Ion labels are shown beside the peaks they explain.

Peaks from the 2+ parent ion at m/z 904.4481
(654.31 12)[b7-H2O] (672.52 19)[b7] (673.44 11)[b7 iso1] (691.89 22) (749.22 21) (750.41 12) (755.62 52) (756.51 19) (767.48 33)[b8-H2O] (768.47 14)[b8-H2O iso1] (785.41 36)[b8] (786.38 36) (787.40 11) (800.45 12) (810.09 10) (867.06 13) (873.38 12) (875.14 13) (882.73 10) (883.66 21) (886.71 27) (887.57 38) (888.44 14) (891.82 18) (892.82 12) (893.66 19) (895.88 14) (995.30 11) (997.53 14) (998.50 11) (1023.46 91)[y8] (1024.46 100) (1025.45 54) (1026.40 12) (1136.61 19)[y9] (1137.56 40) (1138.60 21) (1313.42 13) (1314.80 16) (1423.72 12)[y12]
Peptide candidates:
1. GDVISSLLPM[Oxidation]VDNFER (confidence 0.90)
Elemental formula: C78H126N20O27S
Monoisotopic mass: 1806.8822 Da
Mass error: -0.3 ppm
Explained intensity: 26%
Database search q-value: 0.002
Taxon: Ceratopteris richardii
Neutral mass: 1806.882 Da

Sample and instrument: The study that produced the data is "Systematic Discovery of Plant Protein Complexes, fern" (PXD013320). The specimen is from Ceratopteris richardii. Digest: trypsin. The spectra were recorded on Orbitrap Fusion. Fragment tolerance: 0.5 m/z.